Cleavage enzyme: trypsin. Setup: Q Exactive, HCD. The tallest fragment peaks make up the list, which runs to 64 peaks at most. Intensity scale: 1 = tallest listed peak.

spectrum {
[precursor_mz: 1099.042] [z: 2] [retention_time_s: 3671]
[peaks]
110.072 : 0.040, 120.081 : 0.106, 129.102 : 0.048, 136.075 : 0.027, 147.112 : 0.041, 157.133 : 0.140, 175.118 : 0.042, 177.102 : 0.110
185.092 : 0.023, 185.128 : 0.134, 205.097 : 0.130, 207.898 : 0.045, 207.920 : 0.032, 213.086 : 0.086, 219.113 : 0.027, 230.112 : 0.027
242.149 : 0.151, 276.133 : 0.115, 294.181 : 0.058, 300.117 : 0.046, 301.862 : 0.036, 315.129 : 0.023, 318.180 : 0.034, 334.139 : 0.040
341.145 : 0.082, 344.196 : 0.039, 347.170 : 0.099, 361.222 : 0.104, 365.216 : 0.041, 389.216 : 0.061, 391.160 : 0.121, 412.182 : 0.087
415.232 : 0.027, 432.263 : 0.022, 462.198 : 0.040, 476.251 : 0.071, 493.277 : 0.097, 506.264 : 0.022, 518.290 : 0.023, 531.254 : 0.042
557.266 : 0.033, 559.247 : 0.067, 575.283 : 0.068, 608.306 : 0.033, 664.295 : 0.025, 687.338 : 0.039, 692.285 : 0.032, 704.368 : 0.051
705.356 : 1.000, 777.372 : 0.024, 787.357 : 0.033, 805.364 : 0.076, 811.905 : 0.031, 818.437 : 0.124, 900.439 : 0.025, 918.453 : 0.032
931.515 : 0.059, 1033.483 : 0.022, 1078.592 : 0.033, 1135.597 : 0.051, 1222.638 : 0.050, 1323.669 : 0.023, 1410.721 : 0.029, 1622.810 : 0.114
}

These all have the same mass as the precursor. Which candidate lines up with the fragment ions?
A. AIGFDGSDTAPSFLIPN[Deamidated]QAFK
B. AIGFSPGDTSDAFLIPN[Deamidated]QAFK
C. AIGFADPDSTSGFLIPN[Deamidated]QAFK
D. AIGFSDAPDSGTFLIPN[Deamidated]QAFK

Option C.

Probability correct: 0.99
Identified fragments: {"y1 +K": 147.112, "y2 +F": 294.181, "y3 +A": 365.216, "y4 +Q": 493.277, "y5 +N[Deamidated]": 608.306, "y6 +P": 705.356, "y7 +I": 818.437, "y8 +L": 931.515, "y9 +F": 1078.592, "y10 +G": 1135.597, "y11 +S": 1222.638, "y13 +ST": 1410.721, "y15 +PD": 1622.810, "y15 2+": 811.905, "b2 +AI": 185.128, "b3 +G": 242.149, "b4 +F": 389.216, "b6 +AD": 575.283, "b8 +PD": 787.357, "y1-H2O": 129.102, "y4-NH3": 476.251, "b6-H2O": 557.266, "a2": 157.133, "a4": 361.222, "int. GF-CO": 177.102, "int. DP-CO": 185.092, "int. GF": 205.097, "int. DP": 213.086, "int. FA": 219.113, "int. GFA": 276.133, "int. PDS": 300.117, "int. N[Deamidated]QA": 315.129, "int. IGF": 318.180, "int. FAD": 334.139, "int. PN[Deamidated]Q": 341.145, "int. QAF": 347.170, "int. GFAD": 391.160, "int. PN[Deamidated]QA": 412.182, "int. N[Deamidated]QAF": 462.198, "int. PN[Deamidated]QAF": 559.247, "imm(F)": 120.081}